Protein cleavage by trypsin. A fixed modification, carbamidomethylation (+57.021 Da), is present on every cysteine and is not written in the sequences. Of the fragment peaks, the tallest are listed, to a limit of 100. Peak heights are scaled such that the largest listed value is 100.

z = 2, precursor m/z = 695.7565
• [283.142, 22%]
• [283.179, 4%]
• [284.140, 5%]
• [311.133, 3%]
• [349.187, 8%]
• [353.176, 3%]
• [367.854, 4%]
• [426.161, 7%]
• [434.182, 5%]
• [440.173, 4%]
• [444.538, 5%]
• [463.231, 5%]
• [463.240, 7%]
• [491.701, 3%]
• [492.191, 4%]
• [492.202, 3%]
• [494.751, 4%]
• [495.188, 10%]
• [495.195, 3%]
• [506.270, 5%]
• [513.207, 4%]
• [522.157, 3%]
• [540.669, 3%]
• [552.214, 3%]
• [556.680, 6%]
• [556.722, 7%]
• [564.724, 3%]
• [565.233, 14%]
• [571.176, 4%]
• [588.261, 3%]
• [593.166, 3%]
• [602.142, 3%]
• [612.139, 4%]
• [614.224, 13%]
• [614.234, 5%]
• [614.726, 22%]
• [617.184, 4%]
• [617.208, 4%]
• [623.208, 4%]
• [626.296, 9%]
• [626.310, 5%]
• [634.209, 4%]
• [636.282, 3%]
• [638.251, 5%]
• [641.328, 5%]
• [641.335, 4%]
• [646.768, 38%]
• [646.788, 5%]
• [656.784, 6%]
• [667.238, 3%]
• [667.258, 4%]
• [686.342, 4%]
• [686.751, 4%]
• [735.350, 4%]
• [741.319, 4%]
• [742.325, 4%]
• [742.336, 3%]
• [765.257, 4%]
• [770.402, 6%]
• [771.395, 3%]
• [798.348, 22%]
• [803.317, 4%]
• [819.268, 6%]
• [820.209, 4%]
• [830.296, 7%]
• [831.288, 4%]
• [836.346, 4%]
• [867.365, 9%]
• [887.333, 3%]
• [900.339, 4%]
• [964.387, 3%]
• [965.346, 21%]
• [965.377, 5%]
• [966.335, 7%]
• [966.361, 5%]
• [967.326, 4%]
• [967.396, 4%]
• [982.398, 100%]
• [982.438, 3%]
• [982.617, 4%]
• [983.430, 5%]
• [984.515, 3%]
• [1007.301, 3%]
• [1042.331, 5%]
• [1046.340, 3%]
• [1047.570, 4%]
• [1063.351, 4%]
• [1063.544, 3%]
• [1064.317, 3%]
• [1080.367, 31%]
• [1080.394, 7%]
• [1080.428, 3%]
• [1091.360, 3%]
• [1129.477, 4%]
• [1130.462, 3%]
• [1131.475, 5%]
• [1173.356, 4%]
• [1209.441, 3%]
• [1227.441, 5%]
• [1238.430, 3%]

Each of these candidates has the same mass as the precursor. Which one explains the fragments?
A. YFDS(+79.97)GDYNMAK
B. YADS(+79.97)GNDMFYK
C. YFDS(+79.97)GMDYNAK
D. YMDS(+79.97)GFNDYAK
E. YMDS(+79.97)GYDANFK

Answer: A, YFDS(+79.97)GDYNMAK.

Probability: 0.99
Fragment assignments: 349.187 = y3 +MAK | 463.231 = y4 +N | 626.296 = y5 +Y | 741.319 = y6 +D | 798.348 = y7 +G | 965.346 = y8 +S(+79.97) | 1080.367 = y9 +D | 1227.441 = y10 +F | 614.224 = y10²⁺ | 311.133 = b2 +YF | 426.161 = b3 +D | 593.166 = b4 +S(+79.97) | 1042.331 = b8 | 1173.356 = b9 +M | 867.365 = y8-H3PO4 | 434.182 = y8-H3PO4²⁺ | 982.398 = y9-H3PO4 | 1063.351 = y9-NH3 | 491.701 = y9-H3PO4²⁺ | 1129.477 = y10-H3PO4 | 1209.441 = y10-H2O | 565.233 = y10-H3PO4²⁺ | 495.188 = b4-H3PO4 | 552.214 = b5-H3PO4 | 667.238 = b6-H3PO4 | 830.296 = b7-H3PO4 | 283.142 = a2 | 646.768 = p-H3PO4²⁺ | 686.751 = p-H2O²⁺ | 492.202 = y9-H3PO4²⁺ M+1